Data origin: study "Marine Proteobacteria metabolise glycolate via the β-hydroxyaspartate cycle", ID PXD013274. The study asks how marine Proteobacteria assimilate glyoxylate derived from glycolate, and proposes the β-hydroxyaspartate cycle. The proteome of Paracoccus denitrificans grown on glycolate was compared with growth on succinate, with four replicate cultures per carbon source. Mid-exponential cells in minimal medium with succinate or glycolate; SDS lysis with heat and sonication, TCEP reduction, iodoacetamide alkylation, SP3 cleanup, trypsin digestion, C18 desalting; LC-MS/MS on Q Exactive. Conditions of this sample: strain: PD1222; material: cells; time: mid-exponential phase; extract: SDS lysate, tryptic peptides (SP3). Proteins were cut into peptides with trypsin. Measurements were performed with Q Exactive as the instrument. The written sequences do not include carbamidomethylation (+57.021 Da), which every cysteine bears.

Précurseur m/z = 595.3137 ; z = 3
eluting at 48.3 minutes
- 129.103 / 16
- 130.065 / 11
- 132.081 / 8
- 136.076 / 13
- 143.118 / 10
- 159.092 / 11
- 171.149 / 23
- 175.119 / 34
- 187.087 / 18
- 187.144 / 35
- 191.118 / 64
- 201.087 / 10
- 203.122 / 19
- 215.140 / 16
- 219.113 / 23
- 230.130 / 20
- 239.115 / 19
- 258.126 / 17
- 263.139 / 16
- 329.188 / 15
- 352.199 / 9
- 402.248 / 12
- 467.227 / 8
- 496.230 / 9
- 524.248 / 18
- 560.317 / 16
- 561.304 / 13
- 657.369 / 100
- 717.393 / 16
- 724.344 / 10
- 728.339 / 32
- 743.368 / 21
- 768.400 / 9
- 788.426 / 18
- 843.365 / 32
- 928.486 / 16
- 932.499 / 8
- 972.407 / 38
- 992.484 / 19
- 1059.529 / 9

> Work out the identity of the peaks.
- y6, 657.369
- y1, 175.119
- a2, 230.130
- b2, 258.126
- y5, 560.317
- y6(2+), 329.188
- y3, 402.248
- immonium W, 159.092
- b6, 724.344
- y7-NH3, 768.400
- b4, 496.230
- internal-THI, 352.199
- y8, 932.499
- internal-THID, 467.227

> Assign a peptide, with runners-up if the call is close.
AWTHIDKFQPGTNLR - 99%
Probable second peptide in the scan: VVGM[Oxidation]AGVLDSAR, 2+, precursor 595.81. Ions: y5 561.304, y7 717.393, y8 788.426, y10 992.484